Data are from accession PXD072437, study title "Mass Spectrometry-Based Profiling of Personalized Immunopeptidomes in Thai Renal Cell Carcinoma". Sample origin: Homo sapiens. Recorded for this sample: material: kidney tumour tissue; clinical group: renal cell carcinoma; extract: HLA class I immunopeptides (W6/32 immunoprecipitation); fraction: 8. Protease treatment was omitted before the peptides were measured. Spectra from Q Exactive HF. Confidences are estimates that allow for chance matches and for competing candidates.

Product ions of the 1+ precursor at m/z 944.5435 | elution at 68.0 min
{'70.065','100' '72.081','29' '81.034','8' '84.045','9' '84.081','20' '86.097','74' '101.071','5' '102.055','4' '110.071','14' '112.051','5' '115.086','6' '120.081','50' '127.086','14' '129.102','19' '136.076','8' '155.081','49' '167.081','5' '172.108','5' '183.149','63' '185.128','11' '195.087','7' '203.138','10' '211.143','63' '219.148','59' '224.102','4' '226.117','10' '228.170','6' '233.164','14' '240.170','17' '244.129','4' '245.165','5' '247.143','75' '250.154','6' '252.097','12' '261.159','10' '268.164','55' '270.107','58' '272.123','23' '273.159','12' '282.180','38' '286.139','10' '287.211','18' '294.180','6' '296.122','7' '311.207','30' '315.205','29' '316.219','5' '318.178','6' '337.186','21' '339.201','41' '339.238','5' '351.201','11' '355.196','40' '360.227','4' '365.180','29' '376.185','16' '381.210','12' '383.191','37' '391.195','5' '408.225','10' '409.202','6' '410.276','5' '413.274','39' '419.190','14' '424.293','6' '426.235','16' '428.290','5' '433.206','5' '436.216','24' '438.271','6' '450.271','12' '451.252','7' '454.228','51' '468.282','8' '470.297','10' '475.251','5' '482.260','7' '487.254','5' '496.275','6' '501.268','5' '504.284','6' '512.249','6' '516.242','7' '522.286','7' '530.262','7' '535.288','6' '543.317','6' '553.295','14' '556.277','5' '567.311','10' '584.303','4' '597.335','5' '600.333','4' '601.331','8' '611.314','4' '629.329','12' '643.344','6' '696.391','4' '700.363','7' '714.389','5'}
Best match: VFIDGPLAL, near certain
Formula: C46H73N9O12
Calculated monoisotopic mass: 943.5379 Da
Precursor mass error: -1.7 ppm
Intensity explained: 45%
Backbone bonds with an ion: 6 of 8
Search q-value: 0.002
From protein: tRNA 2'-phosphotransferase 1 (TRPT1, Q86TN4)
Residues: 177-185
Organism: Homo sapiens
Observed mass: 943.536 Da
Labelled peaks:
  203.138 y2
  316.219 y3
  413.274 y4
  470.297 y5
  247.143 b2
  360.227 b3
  475.251 b4
  629.329 b6
  185.128 y2-18
  567.311 y6-18
  611.314 b6-18
  219.148 a2
  601.331 a6
  268.164 int(GPL)
  270.107 int(DGP)
  282.180 int(PLA)
  286.139 int(IDG)
  339.201 int(GPLA)
  376.185 int(FID)
  383.191 int(IDGP)
  433.206 int(FIDG)
  70.065 immonium P
  72.081 immonium V
  86.097 immonium L/I
  120.081 immonium F